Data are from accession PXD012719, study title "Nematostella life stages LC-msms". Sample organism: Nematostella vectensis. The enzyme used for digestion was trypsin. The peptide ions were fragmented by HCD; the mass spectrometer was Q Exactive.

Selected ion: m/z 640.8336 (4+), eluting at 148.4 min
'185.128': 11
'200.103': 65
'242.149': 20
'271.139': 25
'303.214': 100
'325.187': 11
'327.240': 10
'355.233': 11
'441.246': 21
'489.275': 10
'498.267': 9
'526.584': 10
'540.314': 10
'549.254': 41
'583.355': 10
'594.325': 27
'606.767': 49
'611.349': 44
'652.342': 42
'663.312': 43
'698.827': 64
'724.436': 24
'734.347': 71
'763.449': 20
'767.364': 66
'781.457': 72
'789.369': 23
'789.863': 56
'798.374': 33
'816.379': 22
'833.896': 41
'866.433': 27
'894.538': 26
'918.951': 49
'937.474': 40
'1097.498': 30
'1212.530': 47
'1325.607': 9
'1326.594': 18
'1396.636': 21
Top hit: IGIAGQALGIAQAALDC[Carbamidomethyl]AVDYADKR
Posterior probability: 99%
Chemical formula: C110H182N32O36S
Monoisotopic mass: 2559.3115 Da
Protein match: Short-chain specific acyl-CoA dehydrogenase, mitochondrial (NEMVEDRAFT_v1g179716, A7RMA8)
Species: Nematostella vectensis
Residues whose order the peaks leave open: I1-A4, G5-Q6, A22-D23, K24-R25
Peak labels: 303.214: y2 | 781.457: b9 | 734.347: y13²⁺ | 767.364: y6 | 200.103: QA internal | 698.827: y12²⁺ | 789.863: y14-NH3²⁺ | 918.951: y17²⁺ | 606.767: y10²⁺ | 1212.530: y10 | 611.349: b7 | 663.312: y11²⁺ | 652.342: y5 | 549.254: y9²⁺ | 833.896: y15²⁺ | 937.474: y8 | 798.374: y14²⁺ | 1097.498: y9 | 594.325: b7-NH3 | 866.433: y7 | 894.538: b10 | 271.139: AQA internal | 724.436: b8 | 789.369: y14-H2O²⁺ | 1396.636: y12 | 242.149: GIA internal | 763.449: b9-H2O | 355.233: b4 | 185.128: IA internal | 327.240: a4 | 583.355: a7 | 540.314: b6 | 489.275: y4 | 1325.607: y11